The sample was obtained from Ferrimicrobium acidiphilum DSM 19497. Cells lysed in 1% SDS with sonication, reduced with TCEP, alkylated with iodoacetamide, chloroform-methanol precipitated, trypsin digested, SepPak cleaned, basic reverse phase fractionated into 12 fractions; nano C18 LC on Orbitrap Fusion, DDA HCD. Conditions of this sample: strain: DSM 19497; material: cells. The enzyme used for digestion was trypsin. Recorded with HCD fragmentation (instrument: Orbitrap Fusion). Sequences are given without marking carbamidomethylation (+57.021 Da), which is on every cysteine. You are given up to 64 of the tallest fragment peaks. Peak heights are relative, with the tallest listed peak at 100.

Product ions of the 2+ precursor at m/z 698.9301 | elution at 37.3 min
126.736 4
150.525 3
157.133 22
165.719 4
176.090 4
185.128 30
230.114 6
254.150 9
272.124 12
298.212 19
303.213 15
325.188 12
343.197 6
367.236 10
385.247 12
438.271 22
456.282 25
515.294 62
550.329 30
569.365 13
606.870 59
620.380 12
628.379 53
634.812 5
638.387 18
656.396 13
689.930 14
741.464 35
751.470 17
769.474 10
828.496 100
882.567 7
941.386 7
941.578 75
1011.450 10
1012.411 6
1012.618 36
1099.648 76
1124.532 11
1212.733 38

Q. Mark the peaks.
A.
303.213 → y2
515.294 → y4
628.379 → y5
741.464 → y6
828.496 → y7
941.578 → y8
1012.618 → y9
1099.648 → y10
550.329 → y10++
1212.733 → y11
606.870 → y11++
185.128 → b2
298.212 → b3
385.247 → b4
456.282 → b5
569.365 → b6
656.396 → b7
882.567 → b9
367.236 → b4-H2O
438.271 → b5-H2O
638.387 → b7-H2O
751.470 → b8-H2O
157.133 → a2
689.930 → precursor-H2O++

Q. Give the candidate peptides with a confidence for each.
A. AILSALSLLPDRK
Certainty: almost certain

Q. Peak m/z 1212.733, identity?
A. For m/z 1212.733, the assignment is y11: the last 11 residues (LSALSLLPDRK), charge 1+.

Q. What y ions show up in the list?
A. y2, y4, y5, y6, y7, y8, y9, y10 and y11.

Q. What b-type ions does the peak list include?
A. b2, b3, b4, b5, b6, b7 and b9.

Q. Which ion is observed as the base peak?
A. You are looking at y7 at m/z 828.496, which corresponds to the last 7 residues (SLLPDRK), charge 1+.